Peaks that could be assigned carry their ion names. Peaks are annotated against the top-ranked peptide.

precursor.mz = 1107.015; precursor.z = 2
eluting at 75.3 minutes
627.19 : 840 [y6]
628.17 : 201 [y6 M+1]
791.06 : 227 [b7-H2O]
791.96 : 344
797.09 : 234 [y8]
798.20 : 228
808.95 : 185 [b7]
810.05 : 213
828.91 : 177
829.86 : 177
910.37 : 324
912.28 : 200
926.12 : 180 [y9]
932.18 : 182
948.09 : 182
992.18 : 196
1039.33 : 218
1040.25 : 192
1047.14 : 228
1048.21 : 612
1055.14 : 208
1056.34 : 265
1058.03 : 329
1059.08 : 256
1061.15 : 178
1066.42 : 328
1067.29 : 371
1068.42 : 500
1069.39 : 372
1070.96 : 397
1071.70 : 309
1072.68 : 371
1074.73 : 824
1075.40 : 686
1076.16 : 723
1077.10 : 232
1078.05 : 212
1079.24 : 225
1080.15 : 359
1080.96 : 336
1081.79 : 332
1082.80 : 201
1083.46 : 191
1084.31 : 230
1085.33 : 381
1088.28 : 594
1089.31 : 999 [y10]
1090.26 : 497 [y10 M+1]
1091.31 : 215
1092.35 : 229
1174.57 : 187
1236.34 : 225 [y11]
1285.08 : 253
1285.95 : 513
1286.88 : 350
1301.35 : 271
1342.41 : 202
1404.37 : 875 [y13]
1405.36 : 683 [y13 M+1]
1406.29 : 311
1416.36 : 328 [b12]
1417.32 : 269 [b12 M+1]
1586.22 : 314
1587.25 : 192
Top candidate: FNSGC(+57.02)GWPAFYEGLPGAINR - fairly high, 90%
Molecular formula: C101H141N27O28S; Matched intensity: 27%; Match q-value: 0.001

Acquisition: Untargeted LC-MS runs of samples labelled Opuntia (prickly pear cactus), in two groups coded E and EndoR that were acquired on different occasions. Peptides were generated by digestion with trypsin. Fragmentation was carried out by CID. The fragment scans are low resolution (about ±0.5 m/z).